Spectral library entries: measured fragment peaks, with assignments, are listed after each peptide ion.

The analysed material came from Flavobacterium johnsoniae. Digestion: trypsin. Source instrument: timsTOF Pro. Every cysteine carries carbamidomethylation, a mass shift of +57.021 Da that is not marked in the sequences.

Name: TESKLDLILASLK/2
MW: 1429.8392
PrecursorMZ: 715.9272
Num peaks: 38
260.201 11 y2
347.228 11 y3
418.263 17 y4
446.219 16 b4
469.272 10
507.300 11 b9++
531.332 17
541.296 32 b5-H2O
542.811 11 b10++
557.368 19 y10++
559.306 41 b5
586.329 12 b11++
644.438 25 y6
656.400 15 y12-H2O++
706.916 28 precursor-H2O++
711.369 12
757.522 18 y7
787.420 20 b7
854.527 12 y8-H2O
872.548 48 y8
882.463 11
900.501 42 b8
901.492 11
964.528 31
985.629 66 y9
1075.576 14
1091.571 16
1153.623 20
1172.664 11
1200.755 184 y11
1206.641 12
1330.814 15
1387.824 10
1413.840 21
1416.073 12
1430.850 999 precursor
1431.610 12
1435.780 22
Posterior probability: 0.99

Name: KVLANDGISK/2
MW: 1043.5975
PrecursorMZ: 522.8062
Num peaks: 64
197.169 28
314.140 32
322.186 34
341.253 25 b3
366.175 30
383.151 25
384.301 47
404.258 129 y4
406.255 34
408.745 42
409.243 56
414.196 27 int LAND
419.310 23
443.220 48
452.724 33
455.157 26
458.711 31
466.701 24
467.282 23
471.217 37
475.209 43
482.252 55
487.214 31
488.725 24
505.274 31
514.293 97 precursor-NH3++
515.198 38
524.752 43
556.311 52
575.192 26
598.332 30
604.336 48
616.293 23 y6-NH3
633.321 116 y6
637.316 33
641.362 98 b6
647.332 25
647.486 23
662.304 25
671.340 77
691.365 64
702.329 28
704.359 219 y7
749.421 26
773.381 25
775.420 25
780.416 26
786.466 26
789.393 27
794.436 31 b8-NH3
799.394 44
811.468 115 b8
816.454 41
817.446 433 y8
834.406 29
837.436 27
841.363 24
894.424 25
897.405 34
916.507 275 y9
917.405 30
944.518 25
1044.601 999 precursor
1142.576 65
Posterior probability: 0.99